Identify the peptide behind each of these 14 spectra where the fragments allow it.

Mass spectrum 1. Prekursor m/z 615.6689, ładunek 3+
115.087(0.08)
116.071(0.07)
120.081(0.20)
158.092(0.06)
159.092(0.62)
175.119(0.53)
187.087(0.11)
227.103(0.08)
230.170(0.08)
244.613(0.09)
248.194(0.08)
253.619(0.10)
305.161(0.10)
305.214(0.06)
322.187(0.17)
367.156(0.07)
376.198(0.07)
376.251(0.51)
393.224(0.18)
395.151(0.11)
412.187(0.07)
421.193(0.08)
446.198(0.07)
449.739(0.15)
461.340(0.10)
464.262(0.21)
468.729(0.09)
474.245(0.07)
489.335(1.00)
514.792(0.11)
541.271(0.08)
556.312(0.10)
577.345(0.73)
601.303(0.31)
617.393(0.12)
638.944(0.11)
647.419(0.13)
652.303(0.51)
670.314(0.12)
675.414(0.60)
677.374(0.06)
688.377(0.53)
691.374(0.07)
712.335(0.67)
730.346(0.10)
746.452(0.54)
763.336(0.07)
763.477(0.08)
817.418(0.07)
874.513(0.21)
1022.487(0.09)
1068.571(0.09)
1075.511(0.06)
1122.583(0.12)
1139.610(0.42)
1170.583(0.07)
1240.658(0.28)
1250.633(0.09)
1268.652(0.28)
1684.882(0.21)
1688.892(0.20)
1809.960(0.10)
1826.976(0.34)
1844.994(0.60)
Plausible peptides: {"[TMTpro]-ALWAQLQELAAFR with an aluminium ion in place of three protons (+23.958 Da); the site is not settled": "fairly confident"}
Organism: Python bivittatus
Peak labels: 120.081: imm. F, 158.092: y1-NH3+, 159.092: imm. W, 175.119: y1+, 305.161: y2-NH3+, 305.214: whole tag, 322.187: y2+, 376.198: y3-NH3+, 376.251: b1+, 393.224: y3+, 395.151: internal LQE[Cation:Al], 421.193: y7-NH3++, 461.340: a2+, 464.262: y4+, 489.335: b2+, 541.271: y9-H2O++, 577.345: y5+, 647.419: a3+, 675.414: b3+, 712.335: y6-H2O+, 730.346: y6+, 746.452: b4+, 874.513: b5+, 1170.583: y10+, 1240.658: a8+, 1250.633: b8-H2O+, 1268.652: b8+, 1844.994: prec+

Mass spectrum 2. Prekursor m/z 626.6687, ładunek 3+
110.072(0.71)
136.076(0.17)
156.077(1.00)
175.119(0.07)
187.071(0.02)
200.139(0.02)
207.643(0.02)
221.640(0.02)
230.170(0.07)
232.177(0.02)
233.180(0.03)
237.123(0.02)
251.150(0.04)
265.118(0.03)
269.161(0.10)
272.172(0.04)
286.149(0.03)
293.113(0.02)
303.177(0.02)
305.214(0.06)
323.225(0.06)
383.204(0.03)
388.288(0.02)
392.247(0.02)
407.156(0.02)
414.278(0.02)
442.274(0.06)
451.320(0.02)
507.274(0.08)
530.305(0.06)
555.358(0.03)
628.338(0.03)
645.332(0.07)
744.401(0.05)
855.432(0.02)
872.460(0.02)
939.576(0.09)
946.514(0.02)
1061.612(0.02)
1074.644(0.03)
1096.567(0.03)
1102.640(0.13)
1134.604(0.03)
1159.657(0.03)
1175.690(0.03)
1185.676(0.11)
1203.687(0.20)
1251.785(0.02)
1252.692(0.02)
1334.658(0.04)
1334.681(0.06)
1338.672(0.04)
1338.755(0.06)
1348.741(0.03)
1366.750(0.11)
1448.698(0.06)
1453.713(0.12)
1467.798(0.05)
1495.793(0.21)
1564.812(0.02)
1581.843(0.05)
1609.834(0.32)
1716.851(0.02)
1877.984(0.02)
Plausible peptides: {"[TMTpro]-SDK[TMTpro]YTYENLH": "confident"}
Modifications: a TMTpro tag on the N-terminus and a TMTpro tag on K3; Precursor error: +1.4 ppm; Bonds covered: 9 of 9; Organism: Python bivittatus; Specificity: one end was not made by the enzyme
Peak labels: 110.072: imm. H, 136.076: imm. Y, 156.077: y1+, 237.123: internal YT-CO, 251.150: y2-H2O+, 265.118: internal YT, 269.161: y2+, 293.113: internal YE, 305.214: whole tag, 383.204: y3+, 392.247: b1+, 407.156: internal YEN, 507.274: b2+, 939.576: b3+, 1074.644: a4+, 1102.640: b4+, 1175.690: a5+, 1185.676: b5-H2O+, 1203.687: b5+, 1338.755: a6+, 1348.741: b6-H2O+, 1366.750: b6+, 1467.798: a7+, 1495.793: b7+, 1581.843: a8+, 1609.834: b8+, 1877.984: prec+

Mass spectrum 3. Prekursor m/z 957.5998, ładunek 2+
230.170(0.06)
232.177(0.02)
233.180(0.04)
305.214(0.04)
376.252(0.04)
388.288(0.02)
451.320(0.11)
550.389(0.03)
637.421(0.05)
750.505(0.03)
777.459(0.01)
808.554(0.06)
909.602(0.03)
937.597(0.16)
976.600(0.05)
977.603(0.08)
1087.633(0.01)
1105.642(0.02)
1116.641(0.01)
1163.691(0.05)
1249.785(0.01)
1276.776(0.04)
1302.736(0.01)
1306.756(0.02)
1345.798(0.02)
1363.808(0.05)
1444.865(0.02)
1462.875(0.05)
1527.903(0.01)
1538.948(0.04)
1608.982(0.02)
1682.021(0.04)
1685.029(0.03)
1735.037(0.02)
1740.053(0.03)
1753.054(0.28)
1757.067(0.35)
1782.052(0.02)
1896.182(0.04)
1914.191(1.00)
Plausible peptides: {"[TMTpro]-AK[TMTpro]EPELSVK[TMTpro] selected as M+1": "confident"}
Modifications: a TMTpro tag on the N-terminus, a TMTpro tag on K2 and a TMTpro tag on K9; Bonds covered: 7 of 8; Organism: Python bivittatus
Peak labels: 305.214: whole tag, 376.252: b1+, 451.320: y1+, 550.389: y2+, 637.421: y3+, 750.505: y4+, 808.554: b2+, 909.602: a3+, 937.597: b3+, 976.600: y6+, 977.603: y6+ isotope, 1087.633: y7-H2O+, 1105.642: y7+, 1163.691: b5+, 1276.776: b6+, 1345.798: b7-H2O+, 1363.808: b7+, 1444.865: b8-H2O+, 1462.875: b8+

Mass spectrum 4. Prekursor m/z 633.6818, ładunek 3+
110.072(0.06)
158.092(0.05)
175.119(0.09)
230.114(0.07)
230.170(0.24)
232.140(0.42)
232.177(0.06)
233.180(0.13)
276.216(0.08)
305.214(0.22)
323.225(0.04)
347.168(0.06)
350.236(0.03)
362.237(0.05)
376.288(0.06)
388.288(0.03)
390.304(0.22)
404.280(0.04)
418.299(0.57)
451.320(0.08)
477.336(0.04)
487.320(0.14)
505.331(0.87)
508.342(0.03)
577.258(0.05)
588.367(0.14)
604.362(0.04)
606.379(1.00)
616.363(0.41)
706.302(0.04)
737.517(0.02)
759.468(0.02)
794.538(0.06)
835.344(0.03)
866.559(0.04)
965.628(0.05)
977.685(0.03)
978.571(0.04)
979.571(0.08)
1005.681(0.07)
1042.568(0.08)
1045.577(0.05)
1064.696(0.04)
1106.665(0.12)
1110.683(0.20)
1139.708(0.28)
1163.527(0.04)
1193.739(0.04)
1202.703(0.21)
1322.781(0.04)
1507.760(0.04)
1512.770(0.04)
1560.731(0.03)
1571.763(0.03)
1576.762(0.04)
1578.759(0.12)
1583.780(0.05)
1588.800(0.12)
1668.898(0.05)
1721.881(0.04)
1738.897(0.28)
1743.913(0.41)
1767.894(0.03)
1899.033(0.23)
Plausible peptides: {"[TMTpro]-K[TMTpro]EVVEETEN[Deamidated]GR": "fairly confident"}
Modifications: a TMTpro tag on the N-terminus, a TMTpro tag on K1 and deamidation on N9; Precursor error: -0.3 ppm; Bonds covered: 9 of 10; Organism: Python bivittatus
Peak labels: 158.092: y1-NH3+, 175.119: y1+, 232.140: y2+, 305.214: whole tag, 347.168: y3+, 577.258: y5+, 588.367: b5-H2O++, 706.302: y6+, 737.517: b1+, 835.344: y7+, 866.559: b2+, 965.628: b3+, 1064.696: b4+, 1193.739: b5+, 1322.781: b6+, 1899.033: prec+

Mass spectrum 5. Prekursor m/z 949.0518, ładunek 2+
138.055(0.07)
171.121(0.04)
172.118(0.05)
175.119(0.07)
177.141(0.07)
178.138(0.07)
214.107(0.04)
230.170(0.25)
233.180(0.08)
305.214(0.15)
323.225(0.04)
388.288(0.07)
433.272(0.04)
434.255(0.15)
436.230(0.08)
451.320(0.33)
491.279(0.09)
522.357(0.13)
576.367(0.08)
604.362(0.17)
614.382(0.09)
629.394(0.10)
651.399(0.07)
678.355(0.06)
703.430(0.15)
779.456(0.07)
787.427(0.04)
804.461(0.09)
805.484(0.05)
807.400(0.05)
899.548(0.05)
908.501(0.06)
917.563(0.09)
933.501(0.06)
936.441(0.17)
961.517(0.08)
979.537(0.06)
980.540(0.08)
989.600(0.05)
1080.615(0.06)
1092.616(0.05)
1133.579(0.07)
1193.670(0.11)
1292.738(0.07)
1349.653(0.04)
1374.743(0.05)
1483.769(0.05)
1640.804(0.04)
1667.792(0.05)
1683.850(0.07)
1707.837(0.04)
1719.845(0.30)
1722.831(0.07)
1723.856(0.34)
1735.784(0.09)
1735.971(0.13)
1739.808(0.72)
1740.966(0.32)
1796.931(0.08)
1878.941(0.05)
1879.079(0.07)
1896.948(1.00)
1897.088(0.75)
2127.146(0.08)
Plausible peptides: {"[TMTpro]-EGIVTLAEQEAK[TMTpro] selected as M+1": "confident"}
Modifications: a TMTpro tag on the N-terminus and a TMTpro tag on K12; Bonds covered: 11 of 11; Organism: Python bivittatus
Peak labels: 305.214: whole tag, 434.255: b1+, 451.320: y1+, 491.279: b2+, 522.357: y2+, 576.367: a3+, 604.362: b3+, 651.399: y3+, 703.430: b4+, 779.456: y4+, 899.548: b6-H2O+, 908.501: y5+, 917.563: b6+, 979.537: y6+, 980.540: y6+ isotope, 1092.616: y7+, 1193.670: y8+, 1292.738: y9+, 1374.743: b10+

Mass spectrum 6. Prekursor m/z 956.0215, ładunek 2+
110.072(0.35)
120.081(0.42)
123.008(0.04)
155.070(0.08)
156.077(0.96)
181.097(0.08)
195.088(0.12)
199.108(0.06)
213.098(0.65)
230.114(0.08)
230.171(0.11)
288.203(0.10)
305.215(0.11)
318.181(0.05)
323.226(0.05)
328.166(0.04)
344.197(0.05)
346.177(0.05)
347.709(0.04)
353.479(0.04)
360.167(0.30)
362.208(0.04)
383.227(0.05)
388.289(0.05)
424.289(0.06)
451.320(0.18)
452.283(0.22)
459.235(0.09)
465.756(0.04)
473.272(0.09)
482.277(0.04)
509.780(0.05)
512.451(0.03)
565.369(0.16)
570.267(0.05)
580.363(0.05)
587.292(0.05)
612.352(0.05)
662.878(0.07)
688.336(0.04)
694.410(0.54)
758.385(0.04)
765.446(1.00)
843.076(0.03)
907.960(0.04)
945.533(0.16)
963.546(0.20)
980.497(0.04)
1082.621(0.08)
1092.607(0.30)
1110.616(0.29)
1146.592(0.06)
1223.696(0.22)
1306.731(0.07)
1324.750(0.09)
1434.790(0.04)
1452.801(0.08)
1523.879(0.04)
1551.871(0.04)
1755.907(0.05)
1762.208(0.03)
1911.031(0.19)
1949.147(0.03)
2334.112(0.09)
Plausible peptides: {"[TMTpro]-FLEAPTFLTQVFGH": "confident"}
Modifications: a TMTpro tag on the N-terminus; Precursor error: +1.1 ppm; Bonds covered: 12 of 13; Organism: Python bivittatus; Specificity: one end was not made by the enzyme
Peak labels: 110.072: imm. H, 120.081: imm. F, 156.077: y1+, 181.097: internal PT-H2O, 195.088: y2-H2O+, 199.108: internal PT, 213.098: y2+, 230.114: internal TQ, 305.215: whole tag, 328.166: internal PTF-H2O, 344.197: internal TFL-H2O, 346.177: internal PTF, 360.167: y3+, 362.208: internal TFL, 424.289: a1+, 452.283: b1+, 459.235: y4+, 565.369: b2+, 570.267: y5-NH3+, 587.292: y5+, 688.336: y6+, 694.410: b3+, 765.446: b4+, 945.533: b6-H2O+, 963.546: b6+, 1082.621: a7+, 1092.607: b7-H2O+, 1110.616: b7+, 1146.592: y10+, 1223.696: b8+, 1306.731: b9-H2O+, 1324.750: b9+, 1434.790: b10-H2O+, 1452.801: b10+, 1523.879: a11+, 1551.871: b11+, 1911.031: prec+

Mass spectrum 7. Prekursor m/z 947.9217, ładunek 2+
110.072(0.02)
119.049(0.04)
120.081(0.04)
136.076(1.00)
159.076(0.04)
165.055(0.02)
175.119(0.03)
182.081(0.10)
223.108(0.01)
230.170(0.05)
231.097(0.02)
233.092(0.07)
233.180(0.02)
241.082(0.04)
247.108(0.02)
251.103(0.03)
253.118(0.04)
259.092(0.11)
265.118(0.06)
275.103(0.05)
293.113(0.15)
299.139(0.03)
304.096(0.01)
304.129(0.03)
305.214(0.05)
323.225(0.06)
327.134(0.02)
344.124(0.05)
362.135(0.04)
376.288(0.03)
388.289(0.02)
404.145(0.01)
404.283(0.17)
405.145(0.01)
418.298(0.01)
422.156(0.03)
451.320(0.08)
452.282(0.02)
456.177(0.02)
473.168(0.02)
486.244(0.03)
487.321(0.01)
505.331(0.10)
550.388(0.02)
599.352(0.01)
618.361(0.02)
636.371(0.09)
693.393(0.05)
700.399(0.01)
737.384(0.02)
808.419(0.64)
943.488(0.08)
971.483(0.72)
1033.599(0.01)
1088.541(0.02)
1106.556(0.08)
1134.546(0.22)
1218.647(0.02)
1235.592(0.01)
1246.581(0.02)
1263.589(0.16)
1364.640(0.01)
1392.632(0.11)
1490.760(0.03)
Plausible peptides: {"[TMTpro]-VTMGDYYEEYSAY": "confident"}
Modifications: a TMTpro tag on the N-terminus; Precursor error: -0.8 ppm; Bonds covered: 11 of 12; Organism: Python bivittatus; Specificity: one end was not made by the enzyme
Peak labels: 136.076: imm. Y, 159.076: internal SA, 182.081: y1+, 223.108: internal YS-CO, 231.097: internal EE-CO, 233.092: internal YS-H2O, 241.082: internal EE-H2O, 251.103: internal YS, 253.118: y2+, 259.092: internal EE, 265.118: internal YE-CO, 275.103: internal YE-H2O, 293.113: internal YE, 299.139: internal YY-CO, 304.096: internal MGD, 305.214: whole tag, 327.134: internal YY, 376.288: a1+, 404.145: internal YEE-H2O, 404.283: b1+, 405.145: internal TMGD, 422.156: internal YEE, 456.177: internal YYE, 487.321: b2-H2O+, 505.331: b2+, 618.361: b3-H2O+, 636.371: b3+, 693.393: b4+, 808.419: b5+, 943.488: a6+, 971.483: b6+, 1106.556: a7+, 1134.546: b7+, 1235.592: a8+, 1263.589: b8+, 1364.640: a9+, 1392.632: b9+

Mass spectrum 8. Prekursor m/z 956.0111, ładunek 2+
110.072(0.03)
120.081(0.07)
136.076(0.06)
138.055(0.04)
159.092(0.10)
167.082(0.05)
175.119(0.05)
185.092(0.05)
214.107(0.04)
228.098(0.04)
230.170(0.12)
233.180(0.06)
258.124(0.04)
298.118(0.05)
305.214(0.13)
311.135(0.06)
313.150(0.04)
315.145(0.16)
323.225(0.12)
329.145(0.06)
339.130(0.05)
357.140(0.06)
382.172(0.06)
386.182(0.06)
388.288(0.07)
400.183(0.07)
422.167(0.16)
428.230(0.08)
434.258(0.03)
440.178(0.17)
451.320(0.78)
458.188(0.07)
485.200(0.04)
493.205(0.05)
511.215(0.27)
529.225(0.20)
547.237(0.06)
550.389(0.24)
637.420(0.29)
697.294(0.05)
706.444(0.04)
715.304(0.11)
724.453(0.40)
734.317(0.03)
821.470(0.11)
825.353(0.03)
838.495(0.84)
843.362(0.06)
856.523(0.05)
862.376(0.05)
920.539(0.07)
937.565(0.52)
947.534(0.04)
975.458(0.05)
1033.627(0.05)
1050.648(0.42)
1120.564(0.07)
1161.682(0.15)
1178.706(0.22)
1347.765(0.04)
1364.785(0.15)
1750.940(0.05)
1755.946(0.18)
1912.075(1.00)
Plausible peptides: {"ESGTTAWQLVNSSVK[TMTpro]": "confident"}
Modifications: a TMTpro tag on K15; Precursor error: +0.3 ppm; Bonds covered: 9 of 14; Organism: Python bivittatus
Peak labels: 159.092: imm. W, 258.124: internal AW, 305.214: whole tag, 315.145: internal WQ, 357.140: b4-H2O+, 386.182: internal AWQ, 428.230: internal WQL, 451.320: y1+, 458.188: b5-H2O+, 529.225: b6-H2O+, 547.237: b6+, 550.389: y2+, 637.420: y3+, 706.444: y4-H2O+, 715.304: b7-H2O+, 724.453: y4+, 821.470: y5-NH3+, 838.495: y5+, 843.362: b8-H2O+, 920.539: y6-NH3+, 937.565: y6+, 1033.627: y7-NH3+, 1050.648: y7+, 1161.682: y8-NH3+, 1178.706: y8+, 1347.765: y9-NH3+, 1364.785: y9+

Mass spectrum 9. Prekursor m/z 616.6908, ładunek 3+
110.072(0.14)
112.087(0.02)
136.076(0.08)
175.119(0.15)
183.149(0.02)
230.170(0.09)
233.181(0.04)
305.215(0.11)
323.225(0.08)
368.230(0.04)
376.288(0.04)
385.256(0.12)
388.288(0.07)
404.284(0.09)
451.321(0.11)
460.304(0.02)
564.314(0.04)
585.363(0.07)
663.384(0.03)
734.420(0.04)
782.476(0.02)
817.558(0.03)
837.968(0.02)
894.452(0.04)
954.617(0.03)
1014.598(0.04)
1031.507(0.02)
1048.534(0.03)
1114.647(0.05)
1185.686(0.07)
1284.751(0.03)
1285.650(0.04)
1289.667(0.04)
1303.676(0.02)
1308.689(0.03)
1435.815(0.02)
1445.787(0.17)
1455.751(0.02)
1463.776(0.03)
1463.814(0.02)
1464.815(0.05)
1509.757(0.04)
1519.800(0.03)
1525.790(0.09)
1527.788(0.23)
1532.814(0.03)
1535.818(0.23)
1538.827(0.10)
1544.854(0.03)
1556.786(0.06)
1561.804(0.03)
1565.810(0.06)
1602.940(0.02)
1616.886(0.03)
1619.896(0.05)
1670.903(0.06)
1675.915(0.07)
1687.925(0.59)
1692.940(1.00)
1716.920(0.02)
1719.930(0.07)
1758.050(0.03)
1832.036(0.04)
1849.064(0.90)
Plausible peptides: {"[TMTpro]-VC[Carbamidomethyl]VAC[Carbamidomethyl]HK[TMTpro]PIR": "confident"}
Modifications: a TMTpro tag on the N-terminus, carbamidomethylation on C2, carbamidomethylation on C5 and a TMTpro tag on K7; Precursor error: -0.7 ppm; Bonds covered: 8 of 9; Organism: Python bivittatus; Specificity: one end was not made by the enzyme
Peak labels: 110.072: imm. H, 112.087: imm. R-NH3, 175.119: y1+, 305.215: whole tag, 368.230: y3-NH3+, 376.288: a1+, 385.256: y3+, 404.284: b1+, 564.314: b2+, 663.384: b3+, 734.420: b4+, 817.558: y4+, 894.452: b5+, 954.617: y5+, 1031.507: b6+, 1114.647: y6+, 1185.686: y7+, 1284.751: y8+, 1435.815: a7+, 1463.814: b7+

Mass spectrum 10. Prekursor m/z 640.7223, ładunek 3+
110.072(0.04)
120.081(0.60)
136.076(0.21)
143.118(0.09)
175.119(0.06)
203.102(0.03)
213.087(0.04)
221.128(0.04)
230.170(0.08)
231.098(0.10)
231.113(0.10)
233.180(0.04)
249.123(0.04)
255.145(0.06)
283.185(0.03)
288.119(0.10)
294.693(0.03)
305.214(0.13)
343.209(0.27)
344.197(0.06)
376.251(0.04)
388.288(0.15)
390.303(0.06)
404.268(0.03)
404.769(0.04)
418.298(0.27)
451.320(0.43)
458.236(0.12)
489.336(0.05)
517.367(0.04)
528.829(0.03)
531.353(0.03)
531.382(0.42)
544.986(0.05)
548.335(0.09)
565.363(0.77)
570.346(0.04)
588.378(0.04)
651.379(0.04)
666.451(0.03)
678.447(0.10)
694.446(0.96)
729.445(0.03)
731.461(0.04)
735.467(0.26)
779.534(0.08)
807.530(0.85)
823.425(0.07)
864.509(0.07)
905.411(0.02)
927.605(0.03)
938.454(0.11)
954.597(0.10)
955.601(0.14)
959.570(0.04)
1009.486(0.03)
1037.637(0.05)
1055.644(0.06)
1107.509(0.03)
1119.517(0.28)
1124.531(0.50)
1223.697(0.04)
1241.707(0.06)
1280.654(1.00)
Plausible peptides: {"[TMTpro]-LIYLFTEGINK[TMTpro] selected as M+1": "confident"}
Modifications: a TMTpro tag on the N-terminus and a TMTpro tag on K11; Bonds covered: 10 of 10; Organism: Python bivittatus
Peak labels: 120.081: imm. F, 136.076: imm. Y, 203.102: internal TE-CO, 213.087: internal TE-H2O, 221.128: internal FT-CO, 231.098: internal TE, 231.113: internal FT-H2O, 249.123: internal FT, 283.185: y2++, 288.119: internal TEG, 305.214: whole tag, 390.303: a1+, 418.298: b1+, 451.320: y1+, 531.382: b2+, 548.335: y2-NH3+, 565.363: y2+, 666.451: a3+, 678.447: y3+, 694.446: b3+, 735.467: y4+, 779.534: a4+, 807.530: b4+, 864.509: y5+, 954.597: b5+, 955.601: b5+ isotope, 1037.637: b6-H2O+, 1055.644: b6+, 1223.697: b8-H2O+, 1241.707: b8+

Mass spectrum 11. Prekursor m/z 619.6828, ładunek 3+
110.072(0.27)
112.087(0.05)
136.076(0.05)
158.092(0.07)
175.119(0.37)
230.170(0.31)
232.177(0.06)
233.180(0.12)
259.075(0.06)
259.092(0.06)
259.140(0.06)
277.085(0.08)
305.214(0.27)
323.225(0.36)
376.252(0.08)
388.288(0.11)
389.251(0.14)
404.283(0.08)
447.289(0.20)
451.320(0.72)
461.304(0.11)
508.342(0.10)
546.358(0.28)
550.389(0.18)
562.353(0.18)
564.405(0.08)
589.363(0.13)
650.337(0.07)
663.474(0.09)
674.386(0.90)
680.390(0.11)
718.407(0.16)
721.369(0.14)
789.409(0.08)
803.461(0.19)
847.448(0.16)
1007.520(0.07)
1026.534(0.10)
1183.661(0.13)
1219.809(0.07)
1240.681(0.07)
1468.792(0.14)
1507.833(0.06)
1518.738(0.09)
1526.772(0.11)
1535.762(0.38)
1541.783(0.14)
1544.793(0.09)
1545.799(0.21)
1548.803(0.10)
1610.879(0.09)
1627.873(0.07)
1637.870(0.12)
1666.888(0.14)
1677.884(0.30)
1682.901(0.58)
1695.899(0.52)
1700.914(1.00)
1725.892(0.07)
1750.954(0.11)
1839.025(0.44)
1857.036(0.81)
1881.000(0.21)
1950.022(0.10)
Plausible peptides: {"[TMTpro]-W[Oxidation]EK[TMTpro]DGVELTR": "leaning"}
Peak labels: 112.087: imm. R-NH3, 158.092: y1-NH3+, 175.119: y1+, 259.140: y2-NH3+, 305.214: whole tag, 389.251: y3+, 674.386: y6+, 789.409: y7+, 1183.661: b4+, 1240.681: b5+, 1468.792: b7+, 1857.036: prec+

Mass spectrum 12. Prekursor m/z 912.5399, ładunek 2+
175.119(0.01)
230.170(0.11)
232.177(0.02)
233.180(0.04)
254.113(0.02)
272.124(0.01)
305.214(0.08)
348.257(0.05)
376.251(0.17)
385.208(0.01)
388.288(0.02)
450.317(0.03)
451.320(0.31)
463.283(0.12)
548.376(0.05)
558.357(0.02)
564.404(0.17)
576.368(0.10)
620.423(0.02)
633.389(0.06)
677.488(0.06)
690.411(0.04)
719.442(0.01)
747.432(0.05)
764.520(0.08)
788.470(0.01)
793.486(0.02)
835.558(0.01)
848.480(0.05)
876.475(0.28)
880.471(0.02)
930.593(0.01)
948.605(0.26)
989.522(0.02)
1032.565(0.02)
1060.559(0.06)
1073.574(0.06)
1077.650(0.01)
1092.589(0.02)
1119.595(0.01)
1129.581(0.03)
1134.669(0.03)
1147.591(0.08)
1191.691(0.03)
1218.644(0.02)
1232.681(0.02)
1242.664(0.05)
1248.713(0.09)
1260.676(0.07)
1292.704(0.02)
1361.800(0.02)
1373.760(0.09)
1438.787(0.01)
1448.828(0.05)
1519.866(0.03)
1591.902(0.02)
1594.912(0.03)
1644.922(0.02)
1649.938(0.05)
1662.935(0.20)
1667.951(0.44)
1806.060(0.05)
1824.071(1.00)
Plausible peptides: {"[TMTpro]-ASLGGGEP[Oxidation]ASIIK[TMTpro]": "fairly confident"}
Modifications: a TMTpro tag on the N-terminus, oxidation on P8 and a TMTpro tag on K13; Precursor error: +0.2 ppm; Bonds covered: 12 of 12; Organism: Python bivittatus
Peak labels: 254.113: internal P[Oxidation]AS-H2O, 272.124: internal P[Oxidation]AS, 305.214: whole tag, 348.257: a1+, 376.251: b1+, 385.208: internal P[Oxidation]ASI, 451.320: y1+, 463.283: b2+, 548.376: a3+, 558.357: b3-H2O+, 564.404: y2+, 576.368: b3+, 633.389: b4+, 677.488: y3+, 690.411: b5+, 719.442: a6+, 747.432: b6+, 764.520: y4+, 835.558: y5+, 848.480: a7+, 876.475: b7+, 930.593: y6-H2O+, 948.605: y6+, 989.522: b8+, 1032.565: a9+, 1060.559: b9+, 1077.650: y7+, 1119.595: a10+, 1129.581: b10-H2O+, 1134.669: y8+, 1147.591: b10+, 1191.691: y9+, 1232.681: a11+, 1242.664: b11-H2O+, 1248.713: y10+, 1260.676: b11+, 1361.800: y11+, 1373.760: b12+, 1448.828: y12+, 1824.071: prec+

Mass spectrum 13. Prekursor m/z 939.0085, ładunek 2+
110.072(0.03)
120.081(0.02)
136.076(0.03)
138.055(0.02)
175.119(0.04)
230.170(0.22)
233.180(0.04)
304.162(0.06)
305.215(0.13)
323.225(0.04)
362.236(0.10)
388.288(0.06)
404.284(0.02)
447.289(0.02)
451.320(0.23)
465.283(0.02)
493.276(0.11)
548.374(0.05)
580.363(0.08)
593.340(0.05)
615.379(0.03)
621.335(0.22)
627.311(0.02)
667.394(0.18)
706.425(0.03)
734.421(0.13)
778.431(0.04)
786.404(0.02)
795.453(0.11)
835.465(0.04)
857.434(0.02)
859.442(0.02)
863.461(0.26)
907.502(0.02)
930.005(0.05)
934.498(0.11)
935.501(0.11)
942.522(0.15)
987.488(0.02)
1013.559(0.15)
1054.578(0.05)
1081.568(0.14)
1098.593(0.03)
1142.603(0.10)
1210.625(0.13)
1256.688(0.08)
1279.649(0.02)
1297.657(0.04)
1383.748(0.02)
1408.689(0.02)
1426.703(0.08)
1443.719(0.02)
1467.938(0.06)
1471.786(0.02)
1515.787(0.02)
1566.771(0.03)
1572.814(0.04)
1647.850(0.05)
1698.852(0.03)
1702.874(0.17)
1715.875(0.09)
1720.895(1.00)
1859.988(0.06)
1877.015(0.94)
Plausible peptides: {"[TMTpro]-GMQLEAFQSEK[TMTpro] selected as M+1": "confident"}
Modifications: a TMTpro tag on the N-terminus and a TMTpro tag on K11; Bonds covered: 10 of 10; Organism: Python bivittatus
Peak labels: 120.081: imm. F, 305.215: whole tag, 362.236: b1+, 451.320: y1+, 465.283: a2+, 493.276: b2+, 580.363: y2+, 593.340: a3+, 621.335: b3+, 667.394: y3+, 706.425: a4+, 734.421: b4+, 778.431: y4-NH3+, 795.453: y4+, 835.465: a5+, 863.461: b5+, 930.005: prec-NH3++, 934.498: b6+, 935.501: b6+ isotope, 942.522: y5+, 1013.559: y6+, 1081.568: b7+, 1142.603: y7+, 1383.748: y9+

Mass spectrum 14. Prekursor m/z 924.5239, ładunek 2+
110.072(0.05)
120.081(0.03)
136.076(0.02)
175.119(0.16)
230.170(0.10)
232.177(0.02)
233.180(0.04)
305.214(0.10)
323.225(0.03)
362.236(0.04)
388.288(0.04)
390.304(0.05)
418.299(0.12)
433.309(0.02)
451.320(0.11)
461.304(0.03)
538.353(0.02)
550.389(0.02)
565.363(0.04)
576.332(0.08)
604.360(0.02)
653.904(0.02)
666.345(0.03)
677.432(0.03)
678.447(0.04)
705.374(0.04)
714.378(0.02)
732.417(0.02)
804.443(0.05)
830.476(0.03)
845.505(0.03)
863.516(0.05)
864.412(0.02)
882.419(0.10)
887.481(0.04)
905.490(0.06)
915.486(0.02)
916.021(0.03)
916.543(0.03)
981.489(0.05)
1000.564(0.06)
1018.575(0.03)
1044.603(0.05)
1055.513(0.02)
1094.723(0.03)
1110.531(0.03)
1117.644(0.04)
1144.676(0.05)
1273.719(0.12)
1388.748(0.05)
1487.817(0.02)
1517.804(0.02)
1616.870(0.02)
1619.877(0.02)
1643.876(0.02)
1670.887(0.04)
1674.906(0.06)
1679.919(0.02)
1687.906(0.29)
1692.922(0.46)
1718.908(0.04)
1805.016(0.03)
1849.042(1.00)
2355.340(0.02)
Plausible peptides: {"[TMTpro]-GVDEVTIVNLLTN[Deamidated]R": "fairly confident", "[TMTpro]-GVDEVTIVN[Deamidated]LLTNR": "doubtful"}
The site of the modification is ambiguous.
Modifications: a TMTpro tag on the N-terminus and deamidation on N13; Precursor error: +0.4 ppm; Bonds covered: 9 of 13; Organism: Python bivittatus
Peak labels (first sequence): 175.119: y1+, 305.214: whole tag, 362.236: b1+, 433.309: a2+, 461.304: b2+, 576.332: b3+, 705.374: b4+, 714.378: y6-NH3+, 804.443: b5+, 830.476: y7+, 887.481: b6-H2O+, 905.490: b6+, 1000.564: b7-H2O+, 1018.575: b7+, 1044.603: y9+, 1117.644: b8+

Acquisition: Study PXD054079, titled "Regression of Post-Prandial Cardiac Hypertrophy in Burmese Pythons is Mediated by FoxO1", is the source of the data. The specimen is from Python bivittatus. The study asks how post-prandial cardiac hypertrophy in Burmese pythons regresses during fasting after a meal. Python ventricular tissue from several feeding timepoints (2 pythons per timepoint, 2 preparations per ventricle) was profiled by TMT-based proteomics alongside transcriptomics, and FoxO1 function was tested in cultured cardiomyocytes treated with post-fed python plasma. The digest was prepared with trypsin. The spectra were recorded on Q Exactive HF-X. These are deconvoluted peaks, so an ion of higher charge, the precursor included, can appear at its 1+ m/z.